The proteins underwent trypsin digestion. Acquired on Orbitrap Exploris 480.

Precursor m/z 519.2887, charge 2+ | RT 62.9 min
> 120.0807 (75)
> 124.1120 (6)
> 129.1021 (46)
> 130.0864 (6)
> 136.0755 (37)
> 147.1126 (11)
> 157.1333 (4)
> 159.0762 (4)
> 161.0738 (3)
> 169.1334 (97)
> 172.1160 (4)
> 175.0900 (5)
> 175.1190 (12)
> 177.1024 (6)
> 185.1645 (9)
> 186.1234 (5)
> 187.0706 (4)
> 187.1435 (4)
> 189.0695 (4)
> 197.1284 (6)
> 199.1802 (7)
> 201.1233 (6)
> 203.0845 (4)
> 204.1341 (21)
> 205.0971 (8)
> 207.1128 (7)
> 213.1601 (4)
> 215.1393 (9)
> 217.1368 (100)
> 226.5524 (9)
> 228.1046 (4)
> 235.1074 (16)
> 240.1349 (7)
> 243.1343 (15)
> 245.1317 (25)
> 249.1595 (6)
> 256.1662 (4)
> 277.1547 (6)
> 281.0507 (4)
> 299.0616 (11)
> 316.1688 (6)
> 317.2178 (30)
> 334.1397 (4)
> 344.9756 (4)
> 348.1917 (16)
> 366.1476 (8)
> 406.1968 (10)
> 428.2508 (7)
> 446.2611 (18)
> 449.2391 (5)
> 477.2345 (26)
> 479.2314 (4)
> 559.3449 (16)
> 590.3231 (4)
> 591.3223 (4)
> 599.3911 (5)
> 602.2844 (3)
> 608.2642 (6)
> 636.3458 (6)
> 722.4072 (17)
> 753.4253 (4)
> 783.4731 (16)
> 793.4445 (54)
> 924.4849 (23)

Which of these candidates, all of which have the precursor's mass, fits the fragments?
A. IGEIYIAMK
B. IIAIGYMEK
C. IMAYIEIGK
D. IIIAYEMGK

Answer: C
The b and y ions that match come to 2 for A, 3 for B, 11 for C and 4 for D.

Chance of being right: 0.99
Assigned peaks:
129.10 → y1-H2O
130.09 → y1-NH3
136.08 → immonium Y
147.11 → y1
175.09 → internal MA-CO
186.12 → y2-H2O
203.08 → internal MA
204.13 → y2
207.11 → internal AY-CO
215.14 → internal IE-CO
217.14 → a2
235.11 → internal AY
243.13 → internal IE
245.13 → b2
249.16 → internal YI-CO
277.15 → internal YI
316.17 → b3
317.22 → y3
348.19 → internal AYI
366.15 → internal MAY
406.20 → internal YIE
428.25 → y4-H2O
446.26 → y4
477.23 → internal AYIE
479.23 → b4
559.34 → y5
722.41 → y6
793.44 → y7
924.48 → y8